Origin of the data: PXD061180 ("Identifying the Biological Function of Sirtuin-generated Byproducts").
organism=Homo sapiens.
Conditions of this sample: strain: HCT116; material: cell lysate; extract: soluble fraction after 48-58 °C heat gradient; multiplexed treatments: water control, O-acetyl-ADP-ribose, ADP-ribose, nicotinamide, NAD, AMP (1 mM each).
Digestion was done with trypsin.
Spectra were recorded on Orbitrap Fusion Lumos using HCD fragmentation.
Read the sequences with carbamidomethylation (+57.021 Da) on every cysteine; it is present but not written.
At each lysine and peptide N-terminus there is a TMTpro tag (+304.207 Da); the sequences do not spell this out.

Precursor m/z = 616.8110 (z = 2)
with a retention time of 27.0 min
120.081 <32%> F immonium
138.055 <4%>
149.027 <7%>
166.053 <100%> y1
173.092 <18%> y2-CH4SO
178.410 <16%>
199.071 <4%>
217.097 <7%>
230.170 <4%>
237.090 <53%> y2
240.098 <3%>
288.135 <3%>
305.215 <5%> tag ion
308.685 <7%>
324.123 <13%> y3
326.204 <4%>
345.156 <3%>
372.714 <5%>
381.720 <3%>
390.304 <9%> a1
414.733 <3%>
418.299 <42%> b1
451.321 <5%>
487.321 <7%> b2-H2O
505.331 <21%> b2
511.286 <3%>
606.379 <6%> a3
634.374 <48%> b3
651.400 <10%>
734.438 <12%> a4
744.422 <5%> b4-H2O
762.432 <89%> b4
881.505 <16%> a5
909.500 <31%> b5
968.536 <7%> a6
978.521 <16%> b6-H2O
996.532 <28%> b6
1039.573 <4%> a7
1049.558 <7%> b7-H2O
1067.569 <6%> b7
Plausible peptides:
* ISEQFSAM(+15.99)	99%
PTMs: oxidation on M8; Bond coverage: 7 of 7; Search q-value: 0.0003; Protein's organism: Homo sapiens; Measured neutral mass: 1231.607 Da; Specificity: one end was not made by the enzyme; Residues the ladder does not order: none